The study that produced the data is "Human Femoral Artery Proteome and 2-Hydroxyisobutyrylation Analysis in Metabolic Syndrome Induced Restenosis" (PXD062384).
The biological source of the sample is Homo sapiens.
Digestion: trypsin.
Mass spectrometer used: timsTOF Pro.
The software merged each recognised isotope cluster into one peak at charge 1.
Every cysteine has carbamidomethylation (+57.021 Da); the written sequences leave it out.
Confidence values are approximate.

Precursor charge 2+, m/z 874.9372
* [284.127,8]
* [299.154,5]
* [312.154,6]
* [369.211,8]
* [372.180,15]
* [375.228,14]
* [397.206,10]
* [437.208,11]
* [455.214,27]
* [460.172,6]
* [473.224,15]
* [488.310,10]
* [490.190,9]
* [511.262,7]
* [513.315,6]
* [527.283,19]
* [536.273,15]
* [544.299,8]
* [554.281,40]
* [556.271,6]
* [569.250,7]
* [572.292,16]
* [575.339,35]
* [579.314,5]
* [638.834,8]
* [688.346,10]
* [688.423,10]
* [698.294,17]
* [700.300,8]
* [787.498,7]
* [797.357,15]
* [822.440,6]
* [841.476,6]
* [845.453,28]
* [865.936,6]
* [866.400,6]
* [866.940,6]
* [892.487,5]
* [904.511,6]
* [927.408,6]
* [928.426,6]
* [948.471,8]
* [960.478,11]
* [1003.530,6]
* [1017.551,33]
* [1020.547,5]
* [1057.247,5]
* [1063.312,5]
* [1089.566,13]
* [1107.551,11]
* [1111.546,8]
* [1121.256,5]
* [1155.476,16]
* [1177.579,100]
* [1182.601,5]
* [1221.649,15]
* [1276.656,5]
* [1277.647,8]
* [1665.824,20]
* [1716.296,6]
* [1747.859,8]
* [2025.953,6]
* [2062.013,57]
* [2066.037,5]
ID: ELETVCN[+0.9840]DVLSLLDK [high, 98%]
Modified residues: deamidation on N7; Calculated mass: 1747.8550 Da; Precursor mass error: +2.8 ppm; Bond coverage: 9 of 14; Protein match: 14-3-3 protein eta (YWHAH, Q04917); Protein positions: 92-106; Species: Homo sapiens; Measured neutral mass: 1747.860 Da; Order taken from the database: E1-E3, N7-D8, L13-K15
Identified fragments: 372.180 is b3, 375.228 is y3, 455.214 is b4-H2O, 473.224 is b4, 488.310 is y4, 544.299 is a5, 554.281 is b5-H2O, 572.292 is b5, 575.339 is y5, 638.834 is y11++, 688.423 is y6, 787.498 is y7, 865.936 is precursor-H2O++, 1017.551 is y9, 1177.579 is y10, 1276.656 is y11